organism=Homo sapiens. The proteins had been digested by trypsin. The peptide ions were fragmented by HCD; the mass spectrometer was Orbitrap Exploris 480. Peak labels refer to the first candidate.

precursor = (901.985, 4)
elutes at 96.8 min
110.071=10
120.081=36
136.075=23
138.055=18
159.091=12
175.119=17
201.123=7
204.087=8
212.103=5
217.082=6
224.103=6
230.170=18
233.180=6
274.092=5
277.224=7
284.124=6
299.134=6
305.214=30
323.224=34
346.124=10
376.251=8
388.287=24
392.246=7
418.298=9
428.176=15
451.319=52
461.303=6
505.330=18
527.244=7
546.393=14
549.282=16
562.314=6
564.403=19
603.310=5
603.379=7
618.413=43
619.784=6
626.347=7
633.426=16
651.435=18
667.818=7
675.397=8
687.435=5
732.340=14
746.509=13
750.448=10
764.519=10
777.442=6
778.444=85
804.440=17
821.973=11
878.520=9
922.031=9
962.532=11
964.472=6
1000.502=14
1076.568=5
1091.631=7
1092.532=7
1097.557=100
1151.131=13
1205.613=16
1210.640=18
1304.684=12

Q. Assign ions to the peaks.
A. 175.119 -> y(1) +R; 1000.502 -> y(9); 1097.557 -> y(10) +P; 549.282 -> y(10)^2; 1210.640 -> y(11) +L; 821.973 -> y(12)^2 +K[+304.2071]; 878.520 -> y(13)^2 +L; 922.031 -> y(14)^2 +S; 1151.131 -> y(18)^2; 392.246 -> b(1) +[+304.2071]-S; 505.330 -> b(2) +L; 618.413 -> b(3) +L; 778.444 -> b(4) +C[+57.0215]; 962.532 -> b(6) +PS; 1076.568 -> b(8) +GG; 1205.613 -> b(9) +E; 1304.684 -> b(10) +V; 750.448 -> a(4); 201.123 -> int LS; 212.103 -> int PN; 217.082 -> int SE; 299.134 -> int PSGG; 346.124 -> int SEE; 428.176 -> int PSGGE; 527.244 -> int PSGGEV; 546.393 -> int LK[+304.2071]; 633.426 -> int SLK[+304.2071]; 746.509 -> int LSLK[+304.2071]; 305.214 -> tag ion

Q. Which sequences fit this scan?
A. [+304.2071]-SLLC[+57.0215]PSGGEVSEELSLK[+304.2071]LPPNVVEESAR
P(correct): 99%